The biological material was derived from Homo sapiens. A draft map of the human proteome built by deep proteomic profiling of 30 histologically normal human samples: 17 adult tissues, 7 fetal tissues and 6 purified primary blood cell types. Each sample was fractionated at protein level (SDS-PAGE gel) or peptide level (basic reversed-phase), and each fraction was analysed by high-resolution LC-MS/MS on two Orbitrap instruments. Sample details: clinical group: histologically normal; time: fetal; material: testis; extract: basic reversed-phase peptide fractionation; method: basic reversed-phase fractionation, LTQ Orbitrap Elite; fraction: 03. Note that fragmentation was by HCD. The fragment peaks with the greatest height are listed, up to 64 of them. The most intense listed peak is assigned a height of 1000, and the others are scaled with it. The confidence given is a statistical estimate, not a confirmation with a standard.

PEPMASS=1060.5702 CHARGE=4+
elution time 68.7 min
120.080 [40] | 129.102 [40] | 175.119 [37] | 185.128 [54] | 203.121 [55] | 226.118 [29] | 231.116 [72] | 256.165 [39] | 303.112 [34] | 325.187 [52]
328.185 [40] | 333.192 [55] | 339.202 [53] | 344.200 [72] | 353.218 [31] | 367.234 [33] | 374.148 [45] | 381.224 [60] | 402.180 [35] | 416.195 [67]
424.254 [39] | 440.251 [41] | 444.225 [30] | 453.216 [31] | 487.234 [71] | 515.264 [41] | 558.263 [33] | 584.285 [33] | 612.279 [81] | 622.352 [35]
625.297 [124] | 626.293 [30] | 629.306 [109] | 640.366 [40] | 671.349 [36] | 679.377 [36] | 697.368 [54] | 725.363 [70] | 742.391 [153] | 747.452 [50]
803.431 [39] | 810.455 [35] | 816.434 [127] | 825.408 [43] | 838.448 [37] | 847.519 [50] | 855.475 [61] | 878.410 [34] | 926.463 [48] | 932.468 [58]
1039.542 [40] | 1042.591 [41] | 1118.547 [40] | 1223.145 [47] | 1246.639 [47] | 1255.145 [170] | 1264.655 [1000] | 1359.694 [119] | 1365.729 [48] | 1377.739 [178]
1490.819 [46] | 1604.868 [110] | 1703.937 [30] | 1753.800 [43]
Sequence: [+42.0106]-C[+57.0215]PNEKVAKEIARAVVEKRLAAC[+57.0215]VNLIPQITSIYEWK - strong
Mods: acetylation on the N-terminus, carbamidomethylation on C1 and carbamidomethylation on C22 | Elemental formula: C189H312N52O54S2 | Theoretical neutral mass: 4238.2708 Da | Mass error: -4.5 ppm | Intensity explained: 49% | Source protein: Protein CutA (CUTA, O60888) | Position in protein: 75-110 | Stretches of unproven order: C1-C22, P27-Q28, S31-I32, Y33-E34, W35-K36
Assigned peaks:
120.080 [40] none | 129.102 [40] y1-H2O | 175.119 [37] none | 185.128 [54] none | 203.121 [55] none | 226.118 [29] none | 231.116 [72] none | 256.165 [39] int LAA | 303.112 [34] int AAC[+57.0215] | 325.187 [52] none
328.185 [40] int VVE | 333.192 [55] y2 | 339.202 [53] int IPQ | 344.200 [72] none | 353.218 [31] none | 367.234 [33] none | 374.148 [45] int C[+57.0215]VN | 381.224 [60] none | 402.180 [35] int AAC[+57.0215]V | 416.195 [67] int LAAC[+57.0215]
424.254 [39] none | 440.251 [41] int PQIT | 444.225 [30] y3-H2O | 453.216 [31] none | 487.234 [71] int C[+57.0215]VNL | 515.264 [41] none | 558.263 [33] none | 584.285 [33] none | 612.279 [81] none | 622.352 [35] none
625.297 [124] y4 | 626.293 [30] none | 629.306 [109] none | 640.366 [40] int PQITSI | 671.349 [36] none | 679.377 [36] none | 697.368 [54] none | 725.363 [70] none | 742.391 [153] none | 747.452 [50] none
803.431 [39] none | 810.455 [35] none | 816.434 [127] none | 825.408 [43] y6 | 838.448 [37] none | 847.519 [50] none | 855.475 [61] none | 878.410 [34] none | 926.463 [48] y7 | 932.468 [58] none
1039.542 [40] y8 | 1042.591 [41] none | 1118.547 [40] none | 1223.145 [47] none | 1246.639 [47] y10-H2O | 1255.145 [170] none | 1264.655 [1000] y10 | 1359.694 [119] none | 1365.729 [48] none | 1377.739 [178] y11
1490.819 [46] y12 | 1604.868 [110] y13 | 1703.937 [30] y14 | 1753.800 [43] none